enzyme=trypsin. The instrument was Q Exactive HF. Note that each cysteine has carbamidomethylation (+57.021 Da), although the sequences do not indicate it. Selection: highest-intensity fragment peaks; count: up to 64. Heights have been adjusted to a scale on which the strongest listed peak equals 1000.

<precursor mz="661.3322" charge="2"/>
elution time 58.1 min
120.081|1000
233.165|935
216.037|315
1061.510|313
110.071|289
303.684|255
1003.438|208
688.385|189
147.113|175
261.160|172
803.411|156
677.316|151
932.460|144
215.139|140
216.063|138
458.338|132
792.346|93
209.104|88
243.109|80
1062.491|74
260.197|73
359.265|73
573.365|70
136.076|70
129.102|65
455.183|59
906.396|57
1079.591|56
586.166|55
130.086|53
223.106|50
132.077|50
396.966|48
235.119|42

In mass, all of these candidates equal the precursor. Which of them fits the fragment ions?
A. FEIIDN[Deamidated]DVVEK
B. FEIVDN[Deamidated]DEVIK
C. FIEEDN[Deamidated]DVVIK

FIEEDN[Deamidated]DVVIK, candidate C. How many b and y ions match? 2 for A, 4 for B and 10 for C.

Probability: 99%
Matched peaks: 120.081 (immonium F), 129.102 (y(1)-H2O), 130.086 (y(1)-NH3), 147.113 (y(1)), 233.165 (a(2)), 260.197 (y(2)), 261.160 (b(2)), 359.265 (y(3)), 458.338 (y(4)), 573.365 (y(5)), 688.385 (y(6)), 803.411 (y(7)), 932.460 (y(8)), 1061.510 (y(9))